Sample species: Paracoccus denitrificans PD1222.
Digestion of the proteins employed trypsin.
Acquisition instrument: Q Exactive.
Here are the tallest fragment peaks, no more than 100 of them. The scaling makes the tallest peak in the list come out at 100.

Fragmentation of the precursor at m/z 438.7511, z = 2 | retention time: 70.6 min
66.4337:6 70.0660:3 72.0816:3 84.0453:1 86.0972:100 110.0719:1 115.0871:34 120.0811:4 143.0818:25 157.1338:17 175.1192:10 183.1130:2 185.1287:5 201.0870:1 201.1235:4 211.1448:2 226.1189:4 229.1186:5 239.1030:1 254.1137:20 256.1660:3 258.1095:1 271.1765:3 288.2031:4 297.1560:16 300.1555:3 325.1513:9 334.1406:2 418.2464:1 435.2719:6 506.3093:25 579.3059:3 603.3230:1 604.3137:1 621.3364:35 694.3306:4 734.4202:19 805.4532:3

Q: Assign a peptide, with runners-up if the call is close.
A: AALDAFLR (99%)

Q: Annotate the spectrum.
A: 86.0972 is immonium L/I; 115.0871 is a2+; 120.0811 is immonium F; 143.0818 is b2+; 157.1338 is AL-CO internal; 175.1192 is y1+; 185.1287 is AL internal; 201.1235 is LD-CO internal; 229.1186 is LD internal; 256.1660 is b3+; 271.1765 is y2-NH3+; 288.2031 is y2+; 300.1555 is ALD internal; 334.1406 is DAF internal; 418.2464 is y3-NH3+; 435.2719 is y3+; 506.3093 is y4+; 603.3230 is y5-H2O+; 604.3137 is y5-NH3+; 621.3364 is y5+; 734.4202 is y6+; 805.4532 is y7+

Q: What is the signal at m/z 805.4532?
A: That peak, m/z 805.4532, is y7+: the last 7 residues (ALDAFLR), charge 1+.

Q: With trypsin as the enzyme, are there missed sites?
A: Count: 0.